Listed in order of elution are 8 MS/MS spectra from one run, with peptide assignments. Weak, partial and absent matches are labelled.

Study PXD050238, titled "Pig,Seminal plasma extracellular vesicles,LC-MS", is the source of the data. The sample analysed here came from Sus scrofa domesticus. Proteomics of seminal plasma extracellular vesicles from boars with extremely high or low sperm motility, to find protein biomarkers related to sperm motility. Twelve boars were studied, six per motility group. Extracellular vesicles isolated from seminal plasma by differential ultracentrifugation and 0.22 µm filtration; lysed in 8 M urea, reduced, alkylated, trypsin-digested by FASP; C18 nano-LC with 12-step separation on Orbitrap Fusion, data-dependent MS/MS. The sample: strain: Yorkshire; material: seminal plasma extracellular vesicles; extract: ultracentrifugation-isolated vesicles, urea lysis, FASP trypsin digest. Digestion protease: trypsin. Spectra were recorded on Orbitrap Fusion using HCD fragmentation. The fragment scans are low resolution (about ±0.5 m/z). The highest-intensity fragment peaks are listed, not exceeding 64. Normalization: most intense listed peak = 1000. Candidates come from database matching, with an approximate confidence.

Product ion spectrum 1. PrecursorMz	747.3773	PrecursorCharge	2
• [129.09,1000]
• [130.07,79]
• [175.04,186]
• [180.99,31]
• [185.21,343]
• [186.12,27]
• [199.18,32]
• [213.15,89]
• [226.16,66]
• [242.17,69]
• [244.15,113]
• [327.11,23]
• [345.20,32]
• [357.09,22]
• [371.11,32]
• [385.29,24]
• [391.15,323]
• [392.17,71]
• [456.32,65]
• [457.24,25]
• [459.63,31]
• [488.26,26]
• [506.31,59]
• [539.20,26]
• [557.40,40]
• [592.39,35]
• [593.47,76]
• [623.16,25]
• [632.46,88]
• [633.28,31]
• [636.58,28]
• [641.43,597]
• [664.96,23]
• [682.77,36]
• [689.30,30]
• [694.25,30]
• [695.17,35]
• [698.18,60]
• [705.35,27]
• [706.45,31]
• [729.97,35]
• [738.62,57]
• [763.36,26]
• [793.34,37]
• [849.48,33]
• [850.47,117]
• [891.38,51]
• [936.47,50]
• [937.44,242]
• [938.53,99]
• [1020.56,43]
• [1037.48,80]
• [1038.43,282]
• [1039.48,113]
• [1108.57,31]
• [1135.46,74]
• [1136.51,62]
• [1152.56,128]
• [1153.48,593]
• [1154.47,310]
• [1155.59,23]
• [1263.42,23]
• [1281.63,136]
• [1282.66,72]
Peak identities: 175.04 y1 +R | 391.15 y3 +TD | 506.31 y4 +N[Deamidated] | 706.45 y6 +IS | 793.34 y7 +S | 850.47 y8 +G | 937.44 y9 +S | 1038.43 y10 +T | 1153.48 y11 +D | 1281.63 y12 +K | 641.43 y12 2+ | 213.15 b2 +VI | 456.32 b4 +KD | 557.40 b5 +T | 488.26 y4-H2O | 689.30 y6-NH3 | 1135.46 y11-H2O | 632.46 y12-H2O 2+ | 185.21 a2 | 392.17 y3 isotope | 457.24 b4 isotope | 938.53 y9 isotope | 1039.48 y10 isotope | 1154.47 y11 isotope | 1282.66 y12 isotope
Peptide: VIKDTSGSISN[Deamidated]TDR, probability 0.95
Mass error: +2.1 ppm

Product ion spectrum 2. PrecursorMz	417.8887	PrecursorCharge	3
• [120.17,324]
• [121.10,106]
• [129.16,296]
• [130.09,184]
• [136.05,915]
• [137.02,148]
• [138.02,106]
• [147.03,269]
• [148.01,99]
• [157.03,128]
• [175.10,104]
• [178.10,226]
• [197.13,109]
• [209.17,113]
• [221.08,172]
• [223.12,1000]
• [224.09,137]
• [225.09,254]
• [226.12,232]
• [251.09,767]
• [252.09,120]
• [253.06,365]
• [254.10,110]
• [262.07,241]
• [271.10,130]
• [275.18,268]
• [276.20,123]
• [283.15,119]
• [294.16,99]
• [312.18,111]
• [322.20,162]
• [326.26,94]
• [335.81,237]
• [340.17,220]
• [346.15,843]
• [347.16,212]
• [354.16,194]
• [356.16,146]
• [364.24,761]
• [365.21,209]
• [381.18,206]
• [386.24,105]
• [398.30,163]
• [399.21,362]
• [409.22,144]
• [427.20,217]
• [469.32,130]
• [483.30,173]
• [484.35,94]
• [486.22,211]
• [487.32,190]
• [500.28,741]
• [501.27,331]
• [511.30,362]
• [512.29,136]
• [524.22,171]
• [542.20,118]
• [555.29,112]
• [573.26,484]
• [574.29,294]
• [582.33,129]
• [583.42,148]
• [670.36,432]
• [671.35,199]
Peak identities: 147.03 y1 +K | 262.07 y2 +N[Deamidated] | 399.21 y3 +H | 486.22 y4 +S | 573.26 y5 +S | 670.36 y6 +P | 335.81 y6 2+ | 251.09 b2 +HI | 364.24 b3 +I | 511.30 b4 +F | 582.33 b5 +A | 340.17 b6 2+ +P | 427.20 b8 2+ +SS | 381.18 y3-H2O | 223.12 a2 | 120.17 imm F | 365.21 b3 isotope | 512.29 b4 isotope | 671.35 y6 isotope
Peptide: HIIFAPSSHN[Deamidated]K, probability 0.99
Mass error: +2.8 ppm

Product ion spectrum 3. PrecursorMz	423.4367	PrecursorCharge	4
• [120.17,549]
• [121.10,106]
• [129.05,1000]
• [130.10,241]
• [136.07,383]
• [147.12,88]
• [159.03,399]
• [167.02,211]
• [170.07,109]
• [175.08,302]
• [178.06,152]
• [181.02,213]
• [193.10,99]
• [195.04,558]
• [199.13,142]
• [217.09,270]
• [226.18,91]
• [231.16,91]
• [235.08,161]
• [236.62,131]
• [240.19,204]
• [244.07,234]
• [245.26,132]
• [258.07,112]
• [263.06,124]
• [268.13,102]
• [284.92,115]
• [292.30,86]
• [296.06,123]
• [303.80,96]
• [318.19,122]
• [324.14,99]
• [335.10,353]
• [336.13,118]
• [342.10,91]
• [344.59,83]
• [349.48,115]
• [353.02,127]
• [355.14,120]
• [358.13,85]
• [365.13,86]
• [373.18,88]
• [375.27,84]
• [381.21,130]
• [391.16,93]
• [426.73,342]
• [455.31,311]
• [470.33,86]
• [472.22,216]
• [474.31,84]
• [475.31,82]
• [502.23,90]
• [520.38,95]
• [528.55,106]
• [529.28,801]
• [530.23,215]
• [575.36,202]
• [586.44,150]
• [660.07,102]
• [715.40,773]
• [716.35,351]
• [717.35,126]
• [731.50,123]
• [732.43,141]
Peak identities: 175.08 y1 +R | 335.10 y2 +C[Carbamidomethyl] | 472.22 y3 +H | 529.28 y4 +G | 715.40 y5 +W | 426.73 y6 2+ +H | 455.31 y7 2+ +G | 586.44 y9 2+ +DF | 660.07 y10 2+ +F | 373.18 b3 +N[Deamidated]Q[Deamidated]K | 355.14 b3-H2O | 502.23 b4-H2O | 217.09 a2 | 318.19 b5 2+ or y2-NH3 | 120.17 imm F | 159.03 imm W | 530.23 y4 isotope | 716.35 y5 isotope
Peptide: N[Deamidated]Q[Deamidated]KFDFGHWGHC[Carbamidomethyl]R, probability 0.95
Mass error: +4.2 ppm

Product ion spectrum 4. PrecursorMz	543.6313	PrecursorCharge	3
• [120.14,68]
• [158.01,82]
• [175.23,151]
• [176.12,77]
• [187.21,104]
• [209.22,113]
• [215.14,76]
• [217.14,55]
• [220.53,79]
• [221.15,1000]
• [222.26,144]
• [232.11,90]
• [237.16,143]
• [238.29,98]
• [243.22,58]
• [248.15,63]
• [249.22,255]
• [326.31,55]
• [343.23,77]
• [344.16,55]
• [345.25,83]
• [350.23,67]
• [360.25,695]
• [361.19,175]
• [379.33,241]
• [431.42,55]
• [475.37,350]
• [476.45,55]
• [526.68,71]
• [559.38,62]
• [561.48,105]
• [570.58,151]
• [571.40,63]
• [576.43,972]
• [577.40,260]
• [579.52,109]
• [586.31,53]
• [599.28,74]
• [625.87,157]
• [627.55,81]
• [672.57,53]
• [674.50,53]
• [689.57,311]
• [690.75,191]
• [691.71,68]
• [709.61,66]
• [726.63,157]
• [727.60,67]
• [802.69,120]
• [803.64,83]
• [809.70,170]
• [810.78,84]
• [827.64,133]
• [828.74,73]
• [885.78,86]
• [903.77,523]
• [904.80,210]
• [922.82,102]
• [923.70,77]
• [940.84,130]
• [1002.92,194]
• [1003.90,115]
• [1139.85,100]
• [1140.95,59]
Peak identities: 175.23 y1 +R | 232.11 y2 +G | 360.25 y3 +Q | 475.37 y4 +N[Deamidated] | 576.43 y5 +T | 689.57 y6 +I | 802.69 y7 +L | 903.77 y8 +T | 1002.92 y9 +V | 1139.85 y10 +H | 570.58 y10 2+ | 249.22 b2 +TF | 627.55 b5 +LQH | 726.63 b6 +V | 827.64 b7 +T | 940.84 b8 +L | 559.38 y5-NH3 | 672.57 y6-NH3 | 561.48 y10-H2O 2+ | 709.61 b6-NH3 | 809.70 b7-H2O | 221.15 a2 | 120.14 imm F | 361.19 y3 isotope | 476.45 y4 isotope | 577.40 y5 isotope | 727.60 b6 isotope | 810.78 b7-H2O isotope | 828.74 b7 isotope | 904.80 y8 isotope | 1003.90 y9 isotope | 1140.95 y10 isotope
Peptide: TFLQHVTLITN[Deamidated]QGR, probability 0.85; alternatively TFLQHVTLITNQ[Deamidated]GR, probability 0.15
The fragments leave the site open.
Mass error: +2.4 ppm

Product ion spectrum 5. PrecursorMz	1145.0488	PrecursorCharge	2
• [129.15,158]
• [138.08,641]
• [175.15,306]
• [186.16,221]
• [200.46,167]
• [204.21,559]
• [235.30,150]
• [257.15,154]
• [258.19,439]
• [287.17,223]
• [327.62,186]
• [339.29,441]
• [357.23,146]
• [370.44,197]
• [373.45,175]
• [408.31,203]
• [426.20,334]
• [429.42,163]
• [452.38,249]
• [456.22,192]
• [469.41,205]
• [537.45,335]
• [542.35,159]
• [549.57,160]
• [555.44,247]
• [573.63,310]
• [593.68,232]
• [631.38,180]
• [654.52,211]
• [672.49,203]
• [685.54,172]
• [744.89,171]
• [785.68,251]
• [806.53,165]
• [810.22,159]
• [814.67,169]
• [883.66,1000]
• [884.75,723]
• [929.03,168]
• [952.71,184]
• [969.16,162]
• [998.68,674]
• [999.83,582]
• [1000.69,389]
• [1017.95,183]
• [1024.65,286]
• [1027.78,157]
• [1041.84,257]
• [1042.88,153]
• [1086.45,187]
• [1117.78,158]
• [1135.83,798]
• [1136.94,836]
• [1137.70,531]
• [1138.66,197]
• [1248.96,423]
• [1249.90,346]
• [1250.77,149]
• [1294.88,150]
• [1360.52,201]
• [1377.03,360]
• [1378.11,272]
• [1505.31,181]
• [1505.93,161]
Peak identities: 175.15 y1 +R | 883.66 y8 | 998.68 y9 +N[Deamidated] | 1135.83 y10 +H | 1248.96 y11 +I | 1377.03 y12 +Q | 258.19 b2 +EQ | 357.23 b3 +V | 573.63 b5 +SE | 672.49 b6 +V | 785.68 b7 +L | 1041.84 b9 +QQ | 1117.78 y10-H2O | 339.29 b3-H2O | 555.44 b5-H2O | 654.52 b6-H2O | 1024.65 b9-NH3 | 884.75 y8 isotope | 1042.88 b9 isotope | 1249.90 y11 isotope | 1378.11 y12 isotope
Peptide: EQVSEVLQQIHN[Deamidated]GSC[Carbamidomethyl]GAIYR, probability 0.75; alternatively other, probability 0.25

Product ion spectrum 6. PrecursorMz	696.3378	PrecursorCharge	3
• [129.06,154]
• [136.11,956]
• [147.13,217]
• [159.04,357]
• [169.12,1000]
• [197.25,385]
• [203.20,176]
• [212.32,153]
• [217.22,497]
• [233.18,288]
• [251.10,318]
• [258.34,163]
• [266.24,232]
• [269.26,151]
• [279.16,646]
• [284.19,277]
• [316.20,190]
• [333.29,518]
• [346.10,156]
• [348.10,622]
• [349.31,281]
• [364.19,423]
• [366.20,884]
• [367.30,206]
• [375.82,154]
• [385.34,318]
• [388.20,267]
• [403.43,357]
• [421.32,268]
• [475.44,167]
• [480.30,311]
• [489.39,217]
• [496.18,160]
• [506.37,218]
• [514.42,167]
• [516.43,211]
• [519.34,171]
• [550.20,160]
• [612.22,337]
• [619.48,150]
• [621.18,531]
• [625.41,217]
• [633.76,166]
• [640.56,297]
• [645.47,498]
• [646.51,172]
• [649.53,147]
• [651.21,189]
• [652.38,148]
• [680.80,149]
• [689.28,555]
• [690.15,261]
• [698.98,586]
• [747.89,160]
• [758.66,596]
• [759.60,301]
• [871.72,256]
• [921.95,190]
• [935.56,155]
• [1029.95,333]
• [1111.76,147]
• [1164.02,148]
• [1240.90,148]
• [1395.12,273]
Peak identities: 147.13 y1 +K | 284.19 y2 +H | 385.34 y3 +T | 514.42 y4 +E | 645.47 y5 +M | 758.66 y6 +L | 871.72 y7 +I | 1240.90 y11 | 621.18 y11 2+ | 649.53 y12 2+ +G | 747.89 y14 2+ +VP | 279.16 b2 +YN[Deamidated] | 366.20 b3 +S | 266.24 y2-H2O | 506.37 y9-H2O 2+ | 640.56 y12-H2O 2+ | 480.30 b4-NH3 | 251.10 a2 | 136.11 imm Y | 367.30 b3 isotope | 646.51 y5 isotope | 759.60 y6 isotope
Peptide: YN[Deamidated]SMPVPGPNGTILMETHK, probability 0.98
Mass error: +2.5 ppm

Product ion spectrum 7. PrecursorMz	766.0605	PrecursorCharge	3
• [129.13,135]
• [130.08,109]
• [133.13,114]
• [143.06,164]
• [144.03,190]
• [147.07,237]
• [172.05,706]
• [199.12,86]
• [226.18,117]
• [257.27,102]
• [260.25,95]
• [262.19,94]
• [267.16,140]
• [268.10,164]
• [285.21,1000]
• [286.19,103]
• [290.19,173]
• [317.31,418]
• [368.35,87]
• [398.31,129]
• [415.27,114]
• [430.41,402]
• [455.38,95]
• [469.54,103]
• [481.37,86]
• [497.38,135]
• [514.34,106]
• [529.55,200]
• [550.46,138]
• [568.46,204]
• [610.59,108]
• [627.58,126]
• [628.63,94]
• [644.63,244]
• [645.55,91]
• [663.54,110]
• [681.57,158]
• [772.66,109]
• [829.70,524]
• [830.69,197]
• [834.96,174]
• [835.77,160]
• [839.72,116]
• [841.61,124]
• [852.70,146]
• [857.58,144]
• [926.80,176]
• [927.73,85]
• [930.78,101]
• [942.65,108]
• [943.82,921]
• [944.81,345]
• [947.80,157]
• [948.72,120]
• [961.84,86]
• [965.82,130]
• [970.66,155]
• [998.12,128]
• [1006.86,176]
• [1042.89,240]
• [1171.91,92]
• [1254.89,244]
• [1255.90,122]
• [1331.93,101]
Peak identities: 147.07 y1 +K | 260.25 y2 +L | 317.31 y3 +G | 430.41 y4 +I | 529.55 y5 +V | 644.63 y6 +N[Deamidated] | 772.66 y7 +Q | 829.70 y8 +G | 943.82 y9 +N | 1042.89 y10 +V | 1171.91 y11 +E | 1331.93 y12 +C[Carbamidomethyl] | 834.96 y15 2+ +HSI | 1006.86 y18 2+ +LTE | 172.05 b2 +NG | 285.21 b3 +L | 398.31 b4 +L | 852.70 b8 | 965.82 b9 +I | 1254.89 b11 +C[Carbamidomethyl]E | 481.37 b5-H2O | 257.27 a3 | 645.55 y6 isotope | 830.69 y8 isotope | 944.81 y9 isotope | 1255.90 b11 isotope
Peptide: NGLLTEHSIC[Carbamidomethyl]EVNGQN[Deamidated]VIGLK, probability 0.95
Mass error: +2.9 ppm

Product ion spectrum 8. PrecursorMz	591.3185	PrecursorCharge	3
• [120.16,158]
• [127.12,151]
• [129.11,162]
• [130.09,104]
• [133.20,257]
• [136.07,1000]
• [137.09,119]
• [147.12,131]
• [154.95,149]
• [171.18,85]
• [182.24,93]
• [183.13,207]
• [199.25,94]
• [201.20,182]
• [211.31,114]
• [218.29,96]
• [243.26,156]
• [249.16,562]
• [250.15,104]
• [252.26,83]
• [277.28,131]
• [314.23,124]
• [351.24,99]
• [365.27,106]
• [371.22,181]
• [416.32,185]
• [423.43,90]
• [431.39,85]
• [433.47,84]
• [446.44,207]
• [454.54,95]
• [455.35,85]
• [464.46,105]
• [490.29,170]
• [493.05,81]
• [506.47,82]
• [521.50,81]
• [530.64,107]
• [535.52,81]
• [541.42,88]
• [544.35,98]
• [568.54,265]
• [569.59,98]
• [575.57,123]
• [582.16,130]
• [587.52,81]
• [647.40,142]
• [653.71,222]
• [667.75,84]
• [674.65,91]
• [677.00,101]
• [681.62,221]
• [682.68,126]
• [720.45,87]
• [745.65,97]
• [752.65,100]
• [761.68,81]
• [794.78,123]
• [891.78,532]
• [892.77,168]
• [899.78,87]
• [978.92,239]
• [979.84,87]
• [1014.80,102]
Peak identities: 147.12 y1 +K | 218.29 y2 +A | 454.54 y4 +HV | 568.54 y5 +N | 681.62 y6 +I | 794.78 y7 +I | 891.78 y8 +P | 446.44 y8 2+ | 277.28 b2 +LY | 431.39 b4 +GP | 647.40 b6 +TN[Deamidated] | 249.16 a2 | 120.16 imm F | 136.07 imm Y | 569.59 y5 isotope | 682.68 y6 isotope | 892.77 y8 isotope
Peptide: LYGPTN[Deamidated]FSPIINHVAK, probability 0.80; alternatively LYGPTNFSPIIN[Deamidated]HVAK, probability 0.10; alternatively other, probability 0.10
The fragments leave the site open.